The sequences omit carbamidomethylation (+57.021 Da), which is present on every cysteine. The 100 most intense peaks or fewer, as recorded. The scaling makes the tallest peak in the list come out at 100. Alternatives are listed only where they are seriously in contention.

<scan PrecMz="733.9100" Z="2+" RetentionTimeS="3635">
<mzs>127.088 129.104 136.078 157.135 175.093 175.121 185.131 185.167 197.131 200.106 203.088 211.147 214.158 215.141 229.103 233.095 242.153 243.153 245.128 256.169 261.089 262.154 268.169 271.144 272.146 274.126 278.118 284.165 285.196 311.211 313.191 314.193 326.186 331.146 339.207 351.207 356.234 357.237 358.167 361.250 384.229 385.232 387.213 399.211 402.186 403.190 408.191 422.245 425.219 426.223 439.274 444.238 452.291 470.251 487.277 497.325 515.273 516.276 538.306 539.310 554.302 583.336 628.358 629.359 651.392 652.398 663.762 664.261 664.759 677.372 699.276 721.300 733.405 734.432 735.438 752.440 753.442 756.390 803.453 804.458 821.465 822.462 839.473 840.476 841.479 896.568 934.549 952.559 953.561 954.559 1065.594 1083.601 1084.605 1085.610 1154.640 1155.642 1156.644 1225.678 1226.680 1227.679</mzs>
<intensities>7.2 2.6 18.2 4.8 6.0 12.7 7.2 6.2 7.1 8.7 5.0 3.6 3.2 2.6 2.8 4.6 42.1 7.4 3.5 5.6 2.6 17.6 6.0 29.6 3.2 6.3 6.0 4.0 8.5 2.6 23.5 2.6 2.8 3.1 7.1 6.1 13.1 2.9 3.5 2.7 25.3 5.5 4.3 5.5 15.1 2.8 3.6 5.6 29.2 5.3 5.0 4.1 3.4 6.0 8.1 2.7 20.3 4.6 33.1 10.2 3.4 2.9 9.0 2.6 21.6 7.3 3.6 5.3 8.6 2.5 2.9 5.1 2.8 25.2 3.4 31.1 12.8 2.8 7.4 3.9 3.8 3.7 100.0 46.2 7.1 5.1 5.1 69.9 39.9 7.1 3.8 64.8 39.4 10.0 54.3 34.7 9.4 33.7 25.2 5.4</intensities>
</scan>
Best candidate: GAIAAMLSTILYSR
Estimated probability: 0.99
Calculated mass: 1465.7963 Da; Precursor mass error: +6.2 ppm; Bond coverage: 11 of 13; Source protein: Proteasome subunit beta type-1 (PSMB1, P20618); Location: 114-127; Neutral mass: 1465.805 Da; Residues whose order the peaks leave open: G1-I3
Assignments: 839.473 -> y7, 952.559 -> y8, 1083.601 -> y9, 1154.640 -> y10, 840.476 -> y7 iso1, 242.153 -> b3, 953.561 -> y8 iso1, 1084.605 -> y9 iso1, 1155.642 -> y10 iso1, 1225.678 -> y11, 538.306 -> y4, 752.440 -> y6, 425.219 -> y3, 384.229 -> b5, 1226.680 -> y11 iso1, 313.191 -> b4, 651.392 -> y5, 515.273 -> b6, 136.078 -> Imm-Y, 262.154 -> y2, 356.234 -> a5, 753.442 -> y6 iso1, 175.121 -> y1, 539.310 -> y4 iso1, 1085.610 -> y9 iso2, 1156.644 -> y10 iso2, 628.358 -> b7, 285.196 -> a4, 487.277 -> a6, 652.398 -> y5 iso1, 185.131 -> int(AI), 841.479 -> y7 iso2, 197.131 -> int(TI-H2O), 954.559 -> y8 iso2, 274.126 -> int(AAM), 175.093 -> int(AM-CO), 256.169 -> int(AIA), 385.232 -> b5 iso1, 1227.679 -> y11 iso2, 426.223 -> y3 iso1, 934.549 -> y8-H2O, 203.088 -> int(AM), 157.135 -> int(AI-CO), 516.276 -> b6 iso1, 387.213 -> int(IAAM), 1065.594 -> y9-H2O, 821.465 -> y7-H2O, 822.462 -> y7-H2O iso1, 408.191 -> y3-NH3, 245.128 -> y2-NH3, 214.158 -> a3, 357.237 -> a5 iso1, 314.193 -> b4 iso1, 215.141 -> int(TI), 629.359 -> b7 iso1

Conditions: Species sampled: Homo sapiens. These are HCD spectra.